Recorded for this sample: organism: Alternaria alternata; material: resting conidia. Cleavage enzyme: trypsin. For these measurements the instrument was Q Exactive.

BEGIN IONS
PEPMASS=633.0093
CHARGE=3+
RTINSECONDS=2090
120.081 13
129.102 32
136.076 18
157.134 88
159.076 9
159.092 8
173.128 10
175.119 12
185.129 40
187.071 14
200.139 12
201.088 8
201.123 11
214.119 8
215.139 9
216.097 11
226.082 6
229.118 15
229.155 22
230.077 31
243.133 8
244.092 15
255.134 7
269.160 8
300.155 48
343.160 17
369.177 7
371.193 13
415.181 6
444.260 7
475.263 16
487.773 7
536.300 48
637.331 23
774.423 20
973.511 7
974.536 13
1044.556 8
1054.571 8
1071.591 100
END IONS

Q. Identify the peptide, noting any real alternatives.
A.
* AIDALDNIPSLGNKGAATR, probability 0.99

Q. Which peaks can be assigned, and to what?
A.
157.134	a2
159.076	int DA-28
173.128	int SL-28
175.119	y1
185.129	b2
187.071	int DA
201.123	int SL
229.118	int ID
230.077	int DN
300.155	b3
343.160	int LDN
371.193	b4
415.181	int DALD
444.260	y9^2
475.263	y5
487.773	y10^2
536.300	y11^2
774.423	y8
974.536	y10
1054.571	y11-17
1071.591	y11

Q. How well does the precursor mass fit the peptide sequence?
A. Theoretical m/z = 633.0094, thus error = -0.2 ppm.

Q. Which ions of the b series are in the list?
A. b2, b3 and b4.